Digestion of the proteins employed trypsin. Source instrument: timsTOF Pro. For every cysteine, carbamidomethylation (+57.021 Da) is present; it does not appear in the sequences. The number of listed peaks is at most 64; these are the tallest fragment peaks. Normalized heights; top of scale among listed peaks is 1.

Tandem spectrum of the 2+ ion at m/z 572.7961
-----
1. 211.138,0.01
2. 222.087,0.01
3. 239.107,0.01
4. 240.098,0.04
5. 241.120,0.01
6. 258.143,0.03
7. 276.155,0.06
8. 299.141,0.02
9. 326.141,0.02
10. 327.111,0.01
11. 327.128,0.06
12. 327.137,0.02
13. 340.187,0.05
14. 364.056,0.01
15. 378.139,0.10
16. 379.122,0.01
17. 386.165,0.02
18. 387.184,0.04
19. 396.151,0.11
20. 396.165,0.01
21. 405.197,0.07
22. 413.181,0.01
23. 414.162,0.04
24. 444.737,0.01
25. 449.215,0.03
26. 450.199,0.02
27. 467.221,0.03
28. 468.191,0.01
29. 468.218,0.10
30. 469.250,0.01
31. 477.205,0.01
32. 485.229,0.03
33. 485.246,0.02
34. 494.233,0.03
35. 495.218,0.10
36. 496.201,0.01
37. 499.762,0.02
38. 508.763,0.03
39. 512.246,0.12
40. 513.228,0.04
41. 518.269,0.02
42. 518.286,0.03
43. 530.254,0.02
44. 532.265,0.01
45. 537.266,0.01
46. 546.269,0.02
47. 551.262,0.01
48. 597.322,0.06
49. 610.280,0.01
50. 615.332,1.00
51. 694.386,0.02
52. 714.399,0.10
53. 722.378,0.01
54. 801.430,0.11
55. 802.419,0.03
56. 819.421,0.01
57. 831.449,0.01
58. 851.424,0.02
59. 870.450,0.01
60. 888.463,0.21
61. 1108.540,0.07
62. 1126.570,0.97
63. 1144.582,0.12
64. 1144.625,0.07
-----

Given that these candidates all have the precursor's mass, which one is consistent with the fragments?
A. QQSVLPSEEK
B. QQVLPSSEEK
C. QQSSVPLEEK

C fits best. In terms of matched b and y ions, the counts are 6 for A, 5 for B and 10 for C.

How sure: 0.99
Interpreted peaks:
240.098,b2-NH3
258.143,y2-H2O
276.155,y2
326.141,b3-H2O
327.128,b3-NH3
340.187,int PLE
387.184,y3-H2O
405.197,y3
413.181,b4-H2O
414.162,b4-NH3
444.737,y8++
499.762,y9-H2O++
508.763,y9++
512.246,b5-H2O
513.228,b5-NH3
518.286,y4
530.254,b5
597.322,y5-H2O
610.280,b6-NH3
615.332,y5
714.399,y6
722.378,b7-H2O
801.430,y7
851.424,b8-H2O
870.450,y8-H2O
888.463,y8
1144.582,prec